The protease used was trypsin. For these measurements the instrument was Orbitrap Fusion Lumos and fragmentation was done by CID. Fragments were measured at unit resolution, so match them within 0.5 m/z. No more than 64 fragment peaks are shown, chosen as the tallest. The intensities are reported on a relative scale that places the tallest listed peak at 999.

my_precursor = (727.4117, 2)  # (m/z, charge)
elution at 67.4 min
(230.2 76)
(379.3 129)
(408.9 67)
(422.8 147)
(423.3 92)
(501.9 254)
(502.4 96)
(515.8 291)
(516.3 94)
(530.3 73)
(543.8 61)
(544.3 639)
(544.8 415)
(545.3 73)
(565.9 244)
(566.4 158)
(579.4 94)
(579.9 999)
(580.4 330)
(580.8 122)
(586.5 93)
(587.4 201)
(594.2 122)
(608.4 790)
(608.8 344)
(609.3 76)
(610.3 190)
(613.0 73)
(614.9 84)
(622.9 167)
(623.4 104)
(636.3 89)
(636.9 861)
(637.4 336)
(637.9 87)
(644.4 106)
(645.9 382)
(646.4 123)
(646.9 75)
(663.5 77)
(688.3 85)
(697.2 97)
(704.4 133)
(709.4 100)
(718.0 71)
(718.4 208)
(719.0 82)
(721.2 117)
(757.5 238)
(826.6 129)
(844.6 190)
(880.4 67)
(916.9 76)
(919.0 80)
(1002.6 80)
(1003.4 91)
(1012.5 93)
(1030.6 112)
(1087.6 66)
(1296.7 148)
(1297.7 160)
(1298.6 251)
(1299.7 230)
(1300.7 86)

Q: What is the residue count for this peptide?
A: Its length is 10 residues.

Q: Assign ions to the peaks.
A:
- 610.3: y6
- 697.2: y7 +S
- 587.4: b1 +[TMT6plex]-K[TMT6plex]
- 644.4: b2 +G
- 757.5: b3 +L
- 844.6: b4 +S
- 1030.6: b5 +W
- 1087.6: b6 +G
- 544.3: b6 2+
- 579.9: b7 2+ +A
- 608.4: b8 2+ +G
- 636.9: b9 2+ +G
- 826.6: b4-H2O
- 1002.6: a5
- 718.4: p-H2O 2+

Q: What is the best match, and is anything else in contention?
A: [TMT6plex]-K[TMT6plex]GLSWGAGGY 99%

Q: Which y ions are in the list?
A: y6 and y7.

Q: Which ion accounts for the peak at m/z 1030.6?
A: At m/z 1030.6: b5, corresponding to the first 5 residues (KGLSW), charge 1+.

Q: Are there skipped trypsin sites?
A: 1, namely after K1.